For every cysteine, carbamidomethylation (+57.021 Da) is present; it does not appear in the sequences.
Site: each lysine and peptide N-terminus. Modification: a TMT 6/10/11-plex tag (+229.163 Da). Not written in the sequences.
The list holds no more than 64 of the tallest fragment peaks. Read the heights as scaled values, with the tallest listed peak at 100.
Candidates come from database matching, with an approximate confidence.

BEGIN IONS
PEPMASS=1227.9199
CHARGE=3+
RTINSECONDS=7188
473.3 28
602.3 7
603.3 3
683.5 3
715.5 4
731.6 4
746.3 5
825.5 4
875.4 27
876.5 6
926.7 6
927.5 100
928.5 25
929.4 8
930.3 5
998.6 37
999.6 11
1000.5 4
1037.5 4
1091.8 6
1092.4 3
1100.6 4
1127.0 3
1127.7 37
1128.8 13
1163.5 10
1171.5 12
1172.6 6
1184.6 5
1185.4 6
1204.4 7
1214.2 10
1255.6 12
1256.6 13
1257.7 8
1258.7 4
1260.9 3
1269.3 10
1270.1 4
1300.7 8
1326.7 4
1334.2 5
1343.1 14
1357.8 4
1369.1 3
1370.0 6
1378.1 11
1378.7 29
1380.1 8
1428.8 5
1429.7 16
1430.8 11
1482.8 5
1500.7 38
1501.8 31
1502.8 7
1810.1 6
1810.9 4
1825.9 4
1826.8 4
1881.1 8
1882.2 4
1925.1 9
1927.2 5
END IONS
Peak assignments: 473.3 is y2 +PK; 602.3 is y3 +E; 731.6 is y4 +E; 927.5 is y6 +PV; 998.6 is y7 +A; 1256.6 is y9 +EE; 1357.8 is y10 +T; 1428.8 is y11 +A; 1091.8 is y18++; 1127.0 is y19++ +A; 746.3 is b4; 875.4 is b5 +E; 1100.6 is b7 +PQ; 1171.5 is b8 +A; 1300.7 is b9 +E; 1429.7 is b10 +E; 1500.7 is b11 +A; 1825.9 is b14 +PEV; 1925.1 is b15 +V; 1163.5 is b19++; 1378.1 is b23++; 1269.3 is b21-H2O++; 1369.1 is b23-H2O++; 1127.7 is y8 or b18++; 603.3 is y3 M+1; 876.5 is b5 M+1; 928.5 is y6 M+1; 999.6 is y7 M+1; 1172.6 is b8 M+1; 1257.7 is y9 M+1; 1430.8 is b10 M+1; 1501.8 is b11 M+1; 1826.8 is b14 M+1
Suggested sequence: Q(deam)EEEEPQAEEAPEVVEEAATEEAPVEEPK
ID confidence: 0.95
Next best: none
PTMs: deamidation on Q1
Calculated monoisotopic mass: 3680.7358 Da
Matched intensity: 71%
Bond coverage: 17 of 28
Neutral mass: 3680.738 Da
Order taken from the database: Q1-E4, P6-Q7, P12-V14, E16-A18, P24-V25, P28-K29

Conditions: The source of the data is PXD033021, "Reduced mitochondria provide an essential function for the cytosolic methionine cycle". The sample was prepared from Paratrimastix pyriformis. Differential centrifugation fractions (9 pellets plus cytosol); SP3 trypsin digestion; TMT10plex labelling; pooled and high-pH reversed-phase fractionated into 8 fractions; nanoLC on 50 cm EASY-Spray column, Orbitrap Fusion SPS-MS3. Conditions of this sample: material: cells; tmt channels: differential centrifugation subcellular fractions (LOPIT). The proteins had been digested by trypsin. Fragmentation: CID; instrument: Orbitrap Fusion. Low-resolution MS/MS; allow 0.5 m/z on fragment masses.